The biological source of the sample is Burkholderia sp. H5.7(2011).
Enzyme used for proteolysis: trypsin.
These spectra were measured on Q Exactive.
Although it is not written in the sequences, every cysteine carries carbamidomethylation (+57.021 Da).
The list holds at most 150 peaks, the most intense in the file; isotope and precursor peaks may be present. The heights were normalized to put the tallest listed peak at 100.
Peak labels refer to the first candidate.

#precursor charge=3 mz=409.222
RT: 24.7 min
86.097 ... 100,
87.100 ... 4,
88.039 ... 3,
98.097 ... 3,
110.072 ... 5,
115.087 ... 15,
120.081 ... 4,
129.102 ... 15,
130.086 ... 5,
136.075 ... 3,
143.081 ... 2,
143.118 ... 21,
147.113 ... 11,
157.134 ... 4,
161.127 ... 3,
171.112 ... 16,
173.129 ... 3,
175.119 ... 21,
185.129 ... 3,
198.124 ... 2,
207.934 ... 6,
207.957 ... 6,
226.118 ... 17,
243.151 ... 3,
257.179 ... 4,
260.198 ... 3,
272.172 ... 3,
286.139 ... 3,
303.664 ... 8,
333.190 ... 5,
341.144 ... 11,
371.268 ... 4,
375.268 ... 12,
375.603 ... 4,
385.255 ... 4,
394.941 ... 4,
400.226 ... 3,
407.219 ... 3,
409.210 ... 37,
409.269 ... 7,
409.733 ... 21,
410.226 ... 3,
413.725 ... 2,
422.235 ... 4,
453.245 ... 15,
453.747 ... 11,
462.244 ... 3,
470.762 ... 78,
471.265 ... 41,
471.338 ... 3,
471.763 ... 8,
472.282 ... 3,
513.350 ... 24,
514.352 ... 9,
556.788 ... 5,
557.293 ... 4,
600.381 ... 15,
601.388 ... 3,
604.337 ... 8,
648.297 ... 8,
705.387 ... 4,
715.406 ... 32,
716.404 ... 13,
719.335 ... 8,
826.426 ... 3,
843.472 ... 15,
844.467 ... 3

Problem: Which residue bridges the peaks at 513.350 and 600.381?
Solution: Between the peaks lies a gap of 87.031, matching serine (S), for which the residue mass is 87.032.

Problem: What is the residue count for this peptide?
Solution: 11 amino acid residues.

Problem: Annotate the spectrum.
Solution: y1 +K 147.113, y4 +PIR 513.350, y4^2 257.179, y5 +S 600.381, y6 +D 715.406, y7 +Q 843.472, y7^2 422.235, y8^2 +P 470.762, y10^2 +GD 556.788, b2 +LG 171.112, b3 +D 286.139, y1-H2O 129.102, y1-NH3 130.086, y7-NH3^2 413.725, a2 143.118, internal PQ-CO 198.124, internal PQ 226.118, internal DPQ 341.144, imm(L/I) 86.097, imm(D) 88.039, imm(L/I) 13C 87.100, y8^2 13C 471.265, y8^2 13C2 471.763, y4 13C 514.352, y10^2 13C 557.293, y5 13C 601.388, y6 13C 716.404

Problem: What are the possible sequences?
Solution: LGDPQDSPIRK
How sure: 99%

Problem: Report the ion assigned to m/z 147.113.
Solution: The peak at m/z 147.113 comes from y1, that is, the last residue (K), charge 1+.